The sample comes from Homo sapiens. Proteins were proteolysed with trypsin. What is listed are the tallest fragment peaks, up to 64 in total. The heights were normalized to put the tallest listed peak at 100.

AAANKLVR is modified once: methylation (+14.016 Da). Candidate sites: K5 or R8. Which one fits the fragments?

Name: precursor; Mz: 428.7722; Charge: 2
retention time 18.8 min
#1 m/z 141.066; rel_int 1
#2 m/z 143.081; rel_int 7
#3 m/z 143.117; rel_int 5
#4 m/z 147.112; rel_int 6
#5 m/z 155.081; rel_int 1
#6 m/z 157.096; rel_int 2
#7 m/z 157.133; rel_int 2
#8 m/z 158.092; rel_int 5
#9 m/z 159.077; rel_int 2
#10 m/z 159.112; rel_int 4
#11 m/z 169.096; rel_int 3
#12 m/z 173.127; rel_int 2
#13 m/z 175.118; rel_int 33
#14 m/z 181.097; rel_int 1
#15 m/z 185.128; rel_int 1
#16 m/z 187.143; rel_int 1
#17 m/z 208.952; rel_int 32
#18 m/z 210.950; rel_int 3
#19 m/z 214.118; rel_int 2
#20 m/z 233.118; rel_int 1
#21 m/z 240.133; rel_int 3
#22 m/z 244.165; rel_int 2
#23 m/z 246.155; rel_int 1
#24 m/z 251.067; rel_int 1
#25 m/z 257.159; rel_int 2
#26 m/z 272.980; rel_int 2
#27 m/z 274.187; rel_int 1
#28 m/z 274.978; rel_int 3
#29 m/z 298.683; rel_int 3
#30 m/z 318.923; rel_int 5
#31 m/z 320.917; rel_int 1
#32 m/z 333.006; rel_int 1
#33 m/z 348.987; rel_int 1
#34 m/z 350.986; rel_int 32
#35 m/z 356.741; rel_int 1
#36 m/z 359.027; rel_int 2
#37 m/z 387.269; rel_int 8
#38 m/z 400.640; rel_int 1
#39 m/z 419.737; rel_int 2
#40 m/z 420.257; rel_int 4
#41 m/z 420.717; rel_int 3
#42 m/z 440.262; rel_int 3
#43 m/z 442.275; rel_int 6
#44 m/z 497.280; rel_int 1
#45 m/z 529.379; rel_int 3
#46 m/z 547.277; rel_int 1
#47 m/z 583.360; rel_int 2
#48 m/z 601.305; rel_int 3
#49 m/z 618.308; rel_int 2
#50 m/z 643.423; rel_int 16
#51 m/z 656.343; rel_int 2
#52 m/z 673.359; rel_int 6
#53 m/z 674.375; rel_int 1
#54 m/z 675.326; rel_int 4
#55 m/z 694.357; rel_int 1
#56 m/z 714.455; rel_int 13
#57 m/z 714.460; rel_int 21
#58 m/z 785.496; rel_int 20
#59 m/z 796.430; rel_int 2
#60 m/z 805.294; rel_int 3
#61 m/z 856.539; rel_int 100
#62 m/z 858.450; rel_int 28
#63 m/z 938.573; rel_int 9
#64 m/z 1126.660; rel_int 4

y1+ at 175.118, y3+ at 387.269 and b6+ at 583.360 can be matched with the modification on K5, but not with it on R8. site: K5 | peptide: AAANK[Methyl]LVR.

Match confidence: very likely
Ion assignments: 856.539 is prec+, 175.118 is y1+, 714.460 is y6+, 785.496 is y7+, 643.423 is y5+, 387.269 is y3+, 143.081 is b2+, 158.092 is y1-NH3+, 420.257 is prec-NH3++, 529.379 is y4+, 257.159 is y2-NH3+, 214.118 is b3+, 583.360 is b6+, 274.187 is y2+